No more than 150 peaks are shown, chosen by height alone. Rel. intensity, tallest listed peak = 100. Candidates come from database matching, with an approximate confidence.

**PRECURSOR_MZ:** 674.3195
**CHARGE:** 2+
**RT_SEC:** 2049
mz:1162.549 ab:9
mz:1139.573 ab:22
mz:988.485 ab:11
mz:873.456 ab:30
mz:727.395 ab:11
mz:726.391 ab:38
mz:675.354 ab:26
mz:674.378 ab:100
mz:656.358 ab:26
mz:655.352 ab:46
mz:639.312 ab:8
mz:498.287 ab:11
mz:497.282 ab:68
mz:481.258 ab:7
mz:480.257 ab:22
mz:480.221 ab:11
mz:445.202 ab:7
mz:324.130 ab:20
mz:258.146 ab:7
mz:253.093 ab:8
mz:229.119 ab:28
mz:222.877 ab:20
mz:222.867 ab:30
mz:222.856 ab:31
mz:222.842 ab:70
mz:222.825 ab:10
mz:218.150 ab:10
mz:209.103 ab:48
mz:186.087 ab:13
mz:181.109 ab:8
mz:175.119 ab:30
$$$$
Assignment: ANSSDFAGTPPQR
Confidence in the match: 0.99
Alternatives: n/a
PTMs: none | Molecular formula: C56H86N18O21 | Precursor mass error: +2.2 ppm | Bond coverage: 7 of 12 | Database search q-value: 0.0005 | Organism: Cajanus cajan | Precursor neutral mass: 1346.624 Da | Residues whose order the peaks leave open: A1-N2, G8-T9, P10-Q12
Peak annotations:
175.119: y1
186.087: b2
480.257: y4-NH3
481.258: y4-NH3 13C
497.282: y4
498.287: y4 13C
655.352: y6
656.358: y6 13C
726.391: y7
727.395: y7 13C
873.456: y8
988.485: y9
1162.549: y11

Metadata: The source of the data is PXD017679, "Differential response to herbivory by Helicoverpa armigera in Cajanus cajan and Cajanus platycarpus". Sample: Cajanus cajan. Experimental condition: material: leaf. The digesting enzyme was trypsin. Instrument of acquisition: Q Exactive HF.